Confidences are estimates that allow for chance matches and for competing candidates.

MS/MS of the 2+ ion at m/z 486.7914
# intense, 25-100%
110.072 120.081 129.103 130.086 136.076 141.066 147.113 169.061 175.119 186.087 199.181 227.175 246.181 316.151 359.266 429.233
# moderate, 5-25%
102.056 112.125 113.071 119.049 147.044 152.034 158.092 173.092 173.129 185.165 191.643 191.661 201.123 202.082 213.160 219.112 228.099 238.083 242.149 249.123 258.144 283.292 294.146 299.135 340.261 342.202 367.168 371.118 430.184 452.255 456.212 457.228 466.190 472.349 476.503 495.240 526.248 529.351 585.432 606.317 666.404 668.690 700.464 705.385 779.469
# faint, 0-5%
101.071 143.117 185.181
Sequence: ANSDLIIVK
Confidence: 0.99
Mods: none | Calculated mass: 971.5651 Da | Precursor mass error: +3.2 ppm | Bond coverage: 7 of 8 | From protein: Lipoprotein (TPE_1480, S5ZUU4) | Order taken from the database: A1-N2
Assignments: 147.113 [y1], 246.181 [y2], 359.266 [y3], 472.349 [y4], 585.432 [y5], 700.464 [y6], 186.087 [b2], 129.103 [y1-H2O], 130.086 [y1-NH3], 169.061 [b2-NH3], 371.118 [b4-NH3], 158.092 [a2], 316.151 [int SDL], 340.261 [int LII], 342.202 [int DLI], 429.233 [int SDLI]

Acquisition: The sample: organism: Treponema pedis; material: cell pellet. Protease: trypsin. The instrument used was Q Exactive.